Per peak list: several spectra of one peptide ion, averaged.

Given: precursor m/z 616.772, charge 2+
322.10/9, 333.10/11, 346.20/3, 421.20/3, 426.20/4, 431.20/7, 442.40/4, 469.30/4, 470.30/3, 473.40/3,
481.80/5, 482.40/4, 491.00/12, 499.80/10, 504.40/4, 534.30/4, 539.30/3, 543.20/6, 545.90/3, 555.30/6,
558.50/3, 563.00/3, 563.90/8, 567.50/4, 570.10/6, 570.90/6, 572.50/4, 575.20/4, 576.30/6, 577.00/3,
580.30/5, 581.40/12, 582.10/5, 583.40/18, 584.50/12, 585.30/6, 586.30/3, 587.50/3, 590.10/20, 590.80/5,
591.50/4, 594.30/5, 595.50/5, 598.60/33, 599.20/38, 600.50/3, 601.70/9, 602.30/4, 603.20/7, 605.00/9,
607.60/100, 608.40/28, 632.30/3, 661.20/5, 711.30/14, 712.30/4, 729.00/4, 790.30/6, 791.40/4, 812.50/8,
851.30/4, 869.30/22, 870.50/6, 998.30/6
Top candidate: FSEGTQNM[+15.9949]FR, confident, 99%
PTMs: oxidation on M8; Elemental formula: C52H77N15O18S; Cleavages seen: 7 of 9; From protein: rDNA transcriptional regulator pol5 (pol5, O60094); Order not fixed by the main ion series: F1-S2, F9-R10
Ions assigned:
322.10  y2
469.30  y3
583.40  y4
711.30  y5
869.30  y7
998.30  y8
499.80  y8²⁺
421.20  b4
851.30  y7-H2O
346.20  b3-H2O
632.30  b6-H2O
607.60  precursor-H2O²⁺
712.30  y5 M+1

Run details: Sample from Schizosaccharomyces pombe. How were the ions fragmented? By CID. MS2 resolution: low (0.5 m/z tolerance).